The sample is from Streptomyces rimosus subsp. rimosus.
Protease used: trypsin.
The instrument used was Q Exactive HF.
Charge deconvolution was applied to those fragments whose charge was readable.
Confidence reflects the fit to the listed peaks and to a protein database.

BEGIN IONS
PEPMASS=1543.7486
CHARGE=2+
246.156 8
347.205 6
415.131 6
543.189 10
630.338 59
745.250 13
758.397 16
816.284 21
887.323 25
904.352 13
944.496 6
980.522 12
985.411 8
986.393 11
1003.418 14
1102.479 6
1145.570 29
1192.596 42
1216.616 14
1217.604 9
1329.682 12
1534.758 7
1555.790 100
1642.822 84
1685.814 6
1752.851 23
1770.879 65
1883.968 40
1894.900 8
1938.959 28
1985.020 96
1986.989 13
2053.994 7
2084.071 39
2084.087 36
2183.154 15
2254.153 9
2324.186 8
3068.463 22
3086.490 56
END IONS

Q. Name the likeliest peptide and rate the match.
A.
1. QDMGQSDAAVVTLQSPELASNSVQPWTAR (confidence 99%)

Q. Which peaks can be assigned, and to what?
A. y2 = 246.156 | y3 = 347.205 | y5 = 630.338 | y6 = 758.397 | y8 = 944.496 | y10 = 1145.570 | y11 = 1216.616 | y12 = 1329.682 | y14 = 1555.790 | y15 = 1642.822 | y16 = 1770.879 | y17 = 1883.968 | y18 = 1985.020 | y19 = 2084.071 | y20 = 2183.154 | b9 = 904.352 | b10 = 1003.418 | b11 = 1102.479 | b4-NH3 = 415.131 | b5-NH3 = 543.189 | b7-NH3 = 745.250 | b8-NH3 = 816.284 | b9-NH3 = 887.323 | b10-H2O = 985.411 | b10-NH3 = 986.393 | prec-H2O^2+ = 1534.758 | prec = 3086.490

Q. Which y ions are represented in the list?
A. y2, y3, y5, y6, y8, y10, y11, y12, y14, y15, y16, y17, y18, y19 and y20.